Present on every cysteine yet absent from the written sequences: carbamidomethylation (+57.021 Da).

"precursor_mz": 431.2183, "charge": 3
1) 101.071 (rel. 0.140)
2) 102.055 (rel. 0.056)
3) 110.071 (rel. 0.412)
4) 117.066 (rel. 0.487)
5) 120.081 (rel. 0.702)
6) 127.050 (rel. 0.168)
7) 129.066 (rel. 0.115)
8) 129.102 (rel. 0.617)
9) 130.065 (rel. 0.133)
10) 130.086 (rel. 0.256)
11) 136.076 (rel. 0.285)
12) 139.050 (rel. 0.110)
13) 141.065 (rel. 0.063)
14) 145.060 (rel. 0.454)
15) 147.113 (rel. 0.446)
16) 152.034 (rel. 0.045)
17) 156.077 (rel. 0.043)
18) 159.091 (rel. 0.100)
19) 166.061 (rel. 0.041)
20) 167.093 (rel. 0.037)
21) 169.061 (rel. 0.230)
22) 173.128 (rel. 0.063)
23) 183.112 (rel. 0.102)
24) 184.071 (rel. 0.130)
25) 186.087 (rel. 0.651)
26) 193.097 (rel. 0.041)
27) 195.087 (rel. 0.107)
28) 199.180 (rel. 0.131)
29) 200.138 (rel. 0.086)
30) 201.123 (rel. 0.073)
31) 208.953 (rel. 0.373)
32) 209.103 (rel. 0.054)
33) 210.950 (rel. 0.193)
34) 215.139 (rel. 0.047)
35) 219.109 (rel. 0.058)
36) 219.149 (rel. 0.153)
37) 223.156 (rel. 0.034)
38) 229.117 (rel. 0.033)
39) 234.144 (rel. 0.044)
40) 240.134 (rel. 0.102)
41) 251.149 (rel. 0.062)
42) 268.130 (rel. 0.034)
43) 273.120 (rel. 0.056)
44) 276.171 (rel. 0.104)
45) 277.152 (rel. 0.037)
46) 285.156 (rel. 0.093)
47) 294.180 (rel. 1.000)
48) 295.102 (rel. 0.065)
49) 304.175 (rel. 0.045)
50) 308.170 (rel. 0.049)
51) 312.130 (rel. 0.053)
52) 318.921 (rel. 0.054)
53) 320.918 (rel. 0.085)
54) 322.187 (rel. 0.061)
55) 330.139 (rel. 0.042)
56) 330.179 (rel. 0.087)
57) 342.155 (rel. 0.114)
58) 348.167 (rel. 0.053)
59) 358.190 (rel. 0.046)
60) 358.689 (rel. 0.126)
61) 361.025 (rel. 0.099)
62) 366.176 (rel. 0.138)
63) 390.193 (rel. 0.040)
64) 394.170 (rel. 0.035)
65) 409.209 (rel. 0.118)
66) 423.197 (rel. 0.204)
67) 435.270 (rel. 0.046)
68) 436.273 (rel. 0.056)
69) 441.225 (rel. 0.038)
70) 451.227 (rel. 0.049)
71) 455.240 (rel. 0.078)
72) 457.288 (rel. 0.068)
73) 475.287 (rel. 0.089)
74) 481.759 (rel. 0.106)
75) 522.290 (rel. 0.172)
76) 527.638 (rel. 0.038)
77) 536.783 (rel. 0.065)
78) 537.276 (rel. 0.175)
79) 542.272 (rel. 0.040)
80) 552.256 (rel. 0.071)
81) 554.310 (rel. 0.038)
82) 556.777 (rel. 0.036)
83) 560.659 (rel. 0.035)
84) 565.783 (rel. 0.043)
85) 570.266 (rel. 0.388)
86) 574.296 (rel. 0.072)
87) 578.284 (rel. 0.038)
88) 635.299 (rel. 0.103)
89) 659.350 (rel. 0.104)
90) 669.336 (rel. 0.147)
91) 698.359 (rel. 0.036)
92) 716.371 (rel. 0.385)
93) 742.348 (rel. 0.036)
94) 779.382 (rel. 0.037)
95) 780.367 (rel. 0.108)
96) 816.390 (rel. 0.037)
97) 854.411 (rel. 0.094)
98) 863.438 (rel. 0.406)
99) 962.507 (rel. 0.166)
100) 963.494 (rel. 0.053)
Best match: GSGQVFGHLDFK (0.99)
Theoretical neutral mass: 1290.6357 Da
Explained intensity: 64%
Cleavages seen: 9 of 11
Source protein: Ras-specific guanine nucleotide-releasing factor 2 (RASGRF2, O14827)
Residues: 542-553
Interpreted peaks: y1 +K (147.113) | y2 +F (294.180) | y3 +D (409.209) | y4 +L (522.290) | y5 +H (659.350) | y5 2+ (330.179) | y6 +G (716.371) | y6 2+ (358.689) | y7 +F (863.438) | y8 +V (962.507) | y8 2+ (481.759) | y10 2+ +GQ (574.296) | b2 +GS (145.060) | b4 +GQ (330.139) | y1-H2O (129.102) | y1-NH3 (130.086) | y2-H2O (276.171) | y2-NH3 (277.152) | y6-H2O (698.359) | y9-H2O 2+ (536.783) | y9-NH3 2+ (537.276) | y10-NH3 2+ (565.783) | b2-H2O (127.050) | b3-H2O (184.071) | b4-H2O (312.130) | a2 (117.066) | internal GH-CO (167.093) | internal GQ (186.087) | internal GH (195.087) | internal LD-CO (201.123) | internal HL-CO (223.156) | internal LD (229.117) | internal HL (251.149) | internal SGQ (273.120) | internal GQV (285.156) | internal GHL (308.170) | internal FGH (342.155) | internal HLD (366.176) | internal GHLD (423.197) | internal VFGH (441.225) | internal FGHL (455.240) | immonium Q (101.071) | immonium H (110.071) | immonium F (120.081)

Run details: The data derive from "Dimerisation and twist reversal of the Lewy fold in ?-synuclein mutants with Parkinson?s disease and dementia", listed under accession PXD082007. Material from Homo sapiens was analysed. Experimental condition: material: brain; extract: sarkosyl-insoluble fraction; method: label-free LC-MS/MS, Q Exactive Plus. Protease for the digest: trypsin. Precursors were fragmented using HCD.